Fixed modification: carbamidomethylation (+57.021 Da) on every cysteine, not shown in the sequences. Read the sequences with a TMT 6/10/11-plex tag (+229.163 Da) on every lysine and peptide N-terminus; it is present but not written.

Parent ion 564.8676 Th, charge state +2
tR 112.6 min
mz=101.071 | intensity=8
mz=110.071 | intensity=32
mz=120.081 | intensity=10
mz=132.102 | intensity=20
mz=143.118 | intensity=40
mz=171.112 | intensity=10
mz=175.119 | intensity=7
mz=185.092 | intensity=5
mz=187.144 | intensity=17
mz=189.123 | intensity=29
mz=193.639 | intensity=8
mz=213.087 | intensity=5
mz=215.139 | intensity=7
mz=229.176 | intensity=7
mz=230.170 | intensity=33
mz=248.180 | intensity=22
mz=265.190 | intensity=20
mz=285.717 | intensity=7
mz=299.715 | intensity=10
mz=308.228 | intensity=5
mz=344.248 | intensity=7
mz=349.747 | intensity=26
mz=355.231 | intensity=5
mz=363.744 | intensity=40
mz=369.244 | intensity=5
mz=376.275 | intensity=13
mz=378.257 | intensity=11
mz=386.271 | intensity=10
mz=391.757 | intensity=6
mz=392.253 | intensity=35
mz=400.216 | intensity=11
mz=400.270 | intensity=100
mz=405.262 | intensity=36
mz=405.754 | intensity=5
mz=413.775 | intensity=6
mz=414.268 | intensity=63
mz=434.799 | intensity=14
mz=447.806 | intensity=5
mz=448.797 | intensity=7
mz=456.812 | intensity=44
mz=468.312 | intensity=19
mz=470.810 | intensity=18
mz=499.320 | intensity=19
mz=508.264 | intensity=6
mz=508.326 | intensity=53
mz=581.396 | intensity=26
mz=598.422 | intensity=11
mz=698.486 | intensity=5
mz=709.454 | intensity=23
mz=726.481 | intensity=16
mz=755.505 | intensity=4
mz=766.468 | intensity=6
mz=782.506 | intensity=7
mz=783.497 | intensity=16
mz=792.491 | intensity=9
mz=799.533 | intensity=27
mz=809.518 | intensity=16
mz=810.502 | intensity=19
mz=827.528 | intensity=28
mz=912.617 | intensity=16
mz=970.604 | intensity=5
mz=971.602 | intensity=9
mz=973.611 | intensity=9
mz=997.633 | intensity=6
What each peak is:
  132.102 y1
  189.123 y2
  386.271 b1
  598.422 b3
  726.481 b4
  363.744 b4^2
  827.528 b5
  414.268 b5^2
  470.810 b6^2
  997.633 b7
  499.320 b7^2
  171.112 y2-H2O
  468.312 b2-NH3
  581.396 b3-NH3
  709.454 b4-NH3
  355.231 b4-NH3^2
  809.518 b5-H2O
  810.502 b5-NH3
  405.262 b5-H2O^2
  405.754 b5-NH3^2
  698.486 a4
  799.533 a5
  400.216 int(QTIG)
  101.071 imm(Q)
  230.170 intact tag
Best match: RVLQTIGI, 99%
Calculated monoisotopic mass: 1127.7229 Da; Error: -2.0 ppm; Share of listed intensity explained: 45%; Measured neutral mass: 1127.721 Da; Order not fixed by the main ion series: V2-L3

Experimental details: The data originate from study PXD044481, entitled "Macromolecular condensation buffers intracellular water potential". Sample species: Mus musculus. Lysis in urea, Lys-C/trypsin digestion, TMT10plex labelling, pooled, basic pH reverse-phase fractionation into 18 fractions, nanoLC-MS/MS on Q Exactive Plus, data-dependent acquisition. The sample: material: primary lung fibroblasts; tmt channels: control, hypoosmotic, hyperosmotic, low temperature, high temperature (duplicates) mixed in one run. Proteins were digested with trypsin. Tandem mass spectra were obtained by HCD.